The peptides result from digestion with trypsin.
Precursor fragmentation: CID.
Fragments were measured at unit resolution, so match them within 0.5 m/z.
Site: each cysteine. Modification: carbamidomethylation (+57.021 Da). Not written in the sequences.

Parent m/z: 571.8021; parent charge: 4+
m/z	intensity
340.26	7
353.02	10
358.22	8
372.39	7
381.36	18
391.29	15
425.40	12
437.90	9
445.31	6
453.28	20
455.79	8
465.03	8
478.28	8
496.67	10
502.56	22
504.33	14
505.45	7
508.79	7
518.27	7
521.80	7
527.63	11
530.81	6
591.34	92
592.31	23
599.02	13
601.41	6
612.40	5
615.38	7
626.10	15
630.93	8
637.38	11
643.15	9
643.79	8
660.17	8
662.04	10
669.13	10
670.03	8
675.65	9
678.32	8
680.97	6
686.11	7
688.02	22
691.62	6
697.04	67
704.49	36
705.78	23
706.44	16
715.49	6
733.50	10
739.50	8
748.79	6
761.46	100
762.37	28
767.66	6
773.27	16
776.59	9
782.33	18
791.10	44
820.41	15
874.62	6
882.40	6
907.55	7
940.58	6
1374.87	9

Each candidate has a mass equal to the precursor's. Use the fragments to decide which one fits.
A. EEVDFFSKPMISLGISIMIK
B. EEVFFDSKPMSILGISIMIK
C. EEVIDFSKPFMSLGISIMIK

EEVIDFSKPFMSLGISIMIK, labeled C. The number of matched b and y ions is 18 for A, 18 for B and 21 for C.

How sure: 99%
Fragment assignments: 761.46: y_7 | 591.34: y_5 | 697.04: b_12-H2O(2+) | 791.10: b_14(2+) | 704.49: y_6 | 705.78: b_12(2+) | 592.31: y_5+i | 453.28: b_4-H2O | 381.36: y_7(2+) | 820.41: b_7 | 391.29: y_3 | 504.33: y_4 | 669.13: y_12(2+) | 353.02: y_6(2+) | 776.59: y_14(2+) | 437.90: y_8(2+) | 643.15: y_17(3+) | 358.22: b_3 | 907.55: y_16(2+) | 340.26: b_3-H2O | 874.62: y_8